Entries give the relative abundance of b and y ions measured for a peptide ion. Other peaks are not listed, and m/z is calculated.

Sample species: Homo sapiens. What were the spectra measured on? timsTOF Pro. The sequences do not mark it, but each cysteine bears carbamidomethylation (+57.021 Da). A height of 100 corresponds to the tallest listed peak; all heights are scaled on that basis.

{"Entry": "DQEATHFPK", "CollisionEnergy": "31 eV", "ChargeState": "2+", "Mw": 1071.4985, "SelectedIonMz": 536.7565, "mzs": [244.093, 629.341, 528.293, 373.135, 545.220], "intensities": [100, 99, 91, 82, 64], "ann": ["b2", "y5", "y4", "b3", "b5"]}

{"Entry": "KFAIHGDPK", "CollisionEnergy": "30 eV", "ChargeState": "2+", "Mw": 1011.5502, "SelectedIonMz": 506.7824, "mzs": [244.166, 553.273, 769.399, 276.171, 666.357, 737.394, 884.462, 460.292, 654.372], "intensities": [100, 84, 81, 77, 71, 55, 51, 40, 36], "ann": ["y2", "y5", "b7", "b2", "y6", "y7", "y8", "b4", "b6"]}

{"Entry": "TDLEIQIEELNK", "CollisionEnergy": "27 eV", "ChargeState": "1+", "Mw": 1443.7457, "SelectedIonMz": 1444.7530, "mzs": [1184.604, 942.478, 572.293, 986.552, 1071.521], "intensities": [100, 84, 75, 66, 11], "ann": ["b10", "b8", "b5", "y8", "b9"]}

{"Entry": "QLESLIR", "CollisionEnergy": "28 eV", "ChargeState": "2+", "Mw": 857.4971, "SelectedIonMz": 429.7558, "mzs": [730.446, 617.362, 401.287, 288.203, 488.319], "intensities": [100, 73, 65, 47, 44], "ann": ["y6", "y5", "y3", "y2", "y4"]}

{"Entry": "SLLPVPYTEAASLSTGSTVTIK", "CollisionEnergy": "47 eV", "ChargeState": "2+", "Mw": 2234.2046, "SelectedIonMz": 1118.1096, "mzs": [893.494, 314.207, 1071.572, 1235.684, 1006.578], "intensities": [100, 98, 80, 72, 39], "ann": ["y9", "b3", "b10", "y13", "y10"]}

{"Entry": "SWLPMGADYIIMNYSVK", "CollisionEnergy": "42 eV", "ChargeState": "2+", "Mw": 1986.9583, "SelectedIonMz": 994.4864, "mzs": [274.119, 741.360, 615.296, 743.354, 967.528, 496.277, 854.444, 1601.770, 1373.677], "intensities": [100, 78, 52, 49, 42, 41, 38, 30, 20], "ann": ["b2", "y6", "b5", "b7", "y8", "y4", "y7", "y14", "y12"]}

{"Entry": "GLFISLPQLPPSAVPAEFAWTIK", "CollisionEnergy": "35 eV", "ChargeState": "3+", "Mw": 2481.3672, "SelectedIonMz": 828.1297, "mzs": [531.785, 318.181, 431.265, 969.577, 1062.562, 856.493, 894.472, 926.504, 518.297, 757.406, 965.509, 765.429, 361.245, 631.381, 618.361, 547.324, 1321.751, 1513.805, 1161.630, 483.258, 1420.820], "intensities": [100, 58, 58, 52, 49, 46, 44, 44, 42, 41, 41, 39, 36, 35, 35, 33, 32, 32, 32, 31, 27], "ann": ["y9 2+", "b3", "b4", "b9", "y9", "b8", "y7", "y17 2+", "b5", "y14 2+", "y8", "y6", "y3", "b6", "y5", "y4", "b13", "y14", "y10", "y8 2+", "b14"]}